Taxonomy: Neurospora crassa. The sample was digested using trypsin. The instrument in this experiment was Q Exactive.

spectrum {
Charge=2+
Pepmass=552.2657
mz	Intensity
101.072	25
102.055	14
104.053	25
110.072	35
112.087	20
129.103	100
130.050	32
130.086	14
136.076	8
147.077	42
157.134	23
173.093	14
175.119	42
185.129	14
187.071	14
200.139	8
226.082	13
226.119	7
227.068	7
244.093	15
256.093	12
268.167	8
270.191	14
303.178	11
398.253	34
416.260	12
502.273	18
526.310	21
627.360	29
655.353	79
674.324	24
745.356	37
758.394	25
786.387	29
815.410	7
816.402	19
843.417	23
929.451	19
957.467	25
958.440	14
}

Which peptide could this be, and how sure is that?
{"RIQQEMGNQ": "99%"}

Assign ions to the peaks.
* 147.077 = y1
* 270.191 = b2
* 398.253 = b3
* 526.310 = b4
* 655.353 = b5
* 786.387 = b6
* 843.417 = b7
* 957.467 = b8
* 130.050 = y1-NH3
* 244.093 = y2-NH3
* 627.360 = a5
* 758.394 = a6
* 101.072 = immonium Q
* 102.055 = immonium E
* 104.053 = immonium M
* 112.087 = immonium R-NH3